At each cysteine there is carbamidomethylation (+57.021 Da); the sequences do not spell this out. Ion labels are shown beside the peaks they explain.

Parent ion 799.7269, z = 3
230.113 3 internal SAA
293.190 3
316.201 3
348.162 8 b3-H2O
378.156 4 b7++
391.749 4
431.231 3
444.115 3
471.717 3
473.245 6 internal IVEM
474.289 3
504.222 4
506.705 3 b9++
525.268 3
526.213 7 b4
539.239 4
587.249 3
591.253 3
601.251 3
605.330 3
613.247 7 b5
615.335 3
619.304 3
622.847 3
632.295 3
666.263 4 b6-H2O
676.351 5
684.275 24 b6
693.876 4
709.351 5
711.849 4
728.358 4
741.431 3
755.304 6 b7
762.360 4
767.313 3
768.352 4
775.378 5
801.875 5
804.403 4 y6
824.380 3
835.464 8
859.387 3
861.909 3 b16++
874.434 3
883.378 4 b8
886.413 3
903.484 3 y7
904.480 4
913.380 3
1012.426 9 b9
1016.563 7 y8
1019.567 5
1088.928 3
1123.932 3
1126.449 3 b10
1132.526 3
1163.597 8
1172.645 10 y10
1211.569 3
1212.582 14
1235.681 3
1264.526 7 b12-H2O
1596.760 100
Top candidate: HDLCSAAQENVGVIVEMIHFK
Assignment confidence: very strong, 99%
Modified residues: only the fixed ones
Elemental formula: C104H165N29O32S2
Precursor mass error: -1.2 ppm
Bond coverage: 12 of 20
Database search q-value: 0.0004
Species: Mus musculus
Order not shown by the fragments: H1-C4, G12-V13, M17-K21

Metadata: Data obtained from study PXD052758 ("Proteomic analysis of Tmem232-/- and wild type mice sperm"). Organism(s): Mus musculus. Sample details: material: sperm from caudal epididymis; time: 8 weeks old; multiplexed genotypes: Tmem232 knockout and wild type. The proteins had been digested by trypsin. Source instrument: timsTOF Pro. The software merged each recognised isotope cluster into one peak at charge 1.